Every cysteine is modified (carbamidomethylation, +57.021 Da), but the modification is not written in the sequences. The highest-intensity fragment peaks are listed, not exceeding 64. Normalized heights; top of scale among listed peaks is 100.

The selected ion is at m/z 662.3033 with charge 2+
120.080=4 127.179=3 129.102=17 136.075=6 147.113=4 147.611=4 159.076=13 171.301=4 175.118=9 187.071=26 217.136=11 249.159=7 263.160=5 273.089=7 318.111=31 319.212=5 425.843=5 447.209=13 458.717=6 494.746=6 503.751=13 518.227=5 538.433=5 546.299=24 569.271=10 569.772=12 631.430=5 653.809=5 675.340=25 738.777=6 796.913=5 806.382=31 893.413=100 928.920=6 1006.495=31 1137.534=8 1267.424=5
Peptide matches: {"GEMLSMEGKGER": "99%"}
Modified residues: none | Precursor error: -2.9 ppm | Share of listed intensity explained: 74% | Cleavages seen: 7 of 11 | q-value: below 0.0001 | Protein: Large ribosomal subunit assembly factor BipA (bipA, A5FA32) | Protein's organism: Flavobacterium johnsoniae
Ion assignments:
159.076: a2
175.118: y1
187.071: b2
318.111: b3
447.209: y8^2
494.746: y9-H2O^2
503.751: y9^2
518.227: b5
546.299: y5
569.271: y10^2
569.772: y10^2 iso1
675.340: y6
806.382: y7
893.413: y8
1006.495: y9
1137.534: y10

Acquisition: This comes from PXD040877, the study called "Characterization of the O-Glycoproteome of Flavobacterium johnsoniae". Sample organism: Flavobacterium johnsoniae UW101. Sample conditions: strain: UW101; extract: SDS-PAGE gel bands, trypsin digest. Proteins were subjected to digestion with trypsin. Source instrument: Orbitrap Fusion Lumos.